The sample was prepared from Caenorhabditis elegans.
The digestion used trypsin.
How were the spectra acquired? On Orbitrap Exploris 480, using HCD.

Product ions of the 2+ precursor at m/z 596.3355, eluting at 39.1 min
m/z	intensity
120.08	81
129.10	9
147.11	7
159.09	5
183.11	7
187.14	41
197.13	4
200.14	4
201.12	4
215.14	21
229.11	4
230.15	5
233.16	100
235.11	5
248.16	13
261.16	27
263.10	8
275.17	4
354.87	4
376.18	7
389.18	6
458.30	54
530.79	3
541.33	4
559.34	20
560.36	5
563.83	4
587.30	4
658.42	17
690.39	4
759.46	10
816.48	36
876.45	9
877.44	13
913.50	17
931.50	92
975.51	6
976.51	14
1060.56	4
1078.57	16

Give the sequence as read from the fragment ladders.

The neutral mass calculated from the precursor m/z 596.3355 and charge 2+ is 1190.656 Da.

With water plus a proton (19.018) as the starting point, the y ladder from the C-terminus reads:
y1 147.11: +128.09 = K
y2 248.16: +101.05 = T
y4 458.30: +210.14 = a gap consistent with L/I + P
y5 559.34: +101.04 = T
y6 658.42: +99.08 = V
y7 759.46: +101.04 = T
y8 816.48: +57.02 = G
y9 931.50: +115.02 = D
y10 1078.57: +147.07 = F
What remains between the final y ion and the whole peptide (MH+)? 113.09 = L/I

b ladder (N-terminus first), start = proton (1.007):
b2 261.16: +260.15 = a gap consistent with F + L/I
b3 376.18: +115.02 = D

Reading, N- to C-terminus: LFDGTVT[210.14 Da]TK (unresolved stretches are given as masses). L stands for leucine or isoleucine, which have the same mass.

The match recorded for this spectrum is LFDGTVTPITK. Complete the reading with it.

210.14: PI, 210.137 by calculation
The peptide's calculated mass is 1190.655 Da.

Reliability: very high
What each peak is: {"147.11": "y1", "248.16": "y2", "458.30": "y4", "559.34": "y5", "658.42": "y6", "759.46": "y7", "816.48": "y8", "931.50": "y9", "1078.57": "y10", "261.16": "b2", "376.18": "b3", "129.10": "y1-H2O", "230.15": "y2-H2O", "541.33": "y5-H2O", "913.50": "y9-H2O", "1060.56": "y10-H2O", "530.79": "y10-H2O^2+", "233.16": "a2", "183.11": "int TV-H2O", "187.14": "int IT-CO", "197.13": "int IT-H2O", "201.12": "int TV", "215.14": "int IT", "235.11": "int FD-CO", "263.10": "int FD", "120.08": "imm F"}